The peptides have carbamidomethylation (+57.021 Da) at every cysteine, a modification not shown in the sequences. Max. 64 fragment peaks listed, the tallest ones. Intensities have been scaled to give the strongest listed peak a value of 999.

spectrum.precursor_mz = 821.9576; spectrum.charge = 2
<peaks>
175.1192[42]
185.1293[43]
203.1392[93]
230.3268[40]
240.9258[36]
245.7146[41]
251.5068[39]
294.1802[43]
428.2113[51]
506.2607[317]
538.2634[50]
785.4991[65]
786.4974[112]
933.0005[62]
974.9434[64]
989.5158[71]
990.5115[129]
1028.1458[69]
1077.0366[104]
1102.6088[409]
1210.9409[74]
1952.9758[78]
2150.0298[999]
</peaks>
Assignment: IAAEGVIALEVAPDFK 90%
Modified residues: none
Formula: C76H123N17O23
Mass error: +1.7 ppm
Matched intensity: 29%
Residues whose order the peaks leave open: I1-A2, A3-V6, A8-A12, P13-D14, F15-K16
Ions assigned:
b2 185.13
y2 294.18
y4 506.26
y9 989.52
y10 1102.61

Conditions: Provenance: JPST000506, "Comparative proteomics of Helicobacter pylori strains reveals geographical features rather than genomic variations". The sample: organism: Helicobacter pylori. The peptides come from proteins digested with trypsin.